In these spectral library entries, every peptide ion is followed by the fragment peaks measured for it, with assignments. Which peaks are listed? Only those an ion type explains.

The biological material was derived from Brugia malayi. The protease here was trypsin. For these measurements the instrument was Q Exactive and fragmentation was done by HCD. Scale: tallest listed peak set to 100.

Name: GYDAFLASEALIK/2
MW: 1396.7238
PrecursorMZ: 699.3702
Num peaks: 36
102.055 3 imm(E)
120.081 100 imm(F)
129.102 10 y1-H2O
130.086 8 y1-NH3
131.081 3 int AS-CO
136.075 36 imm(Y)
141.065 3 int AS-H2O
147.112 10 y1
157.133 3 int LA-CO
159.076 6 int AS
185.128 4 int LA
191.117 3 int AF-CO
193.097 35 a2
199.071 3 int SE-H2O
201.086 4 int EA
217.081 6 int SE
219.112 5 int AF
221.091 13 b2
233.164 4 int FL-CO
260.196 5 y2
261.159 4 int FL
270.107 5 int ASE-H2O
279.097 4 int YD
288.118 11 int ASE
334.139 3 int DAF
336.118 17 b3
359.155 5 int ASEA
401.201 3 int LASE
407.155 4 b4
554.222 3 b5
660.390 7 y6
731.427 12 y7
844.511 12 y8
991.579 9 y9
1062.616 3 y10
1177.645 4 y11
Confidence: 99%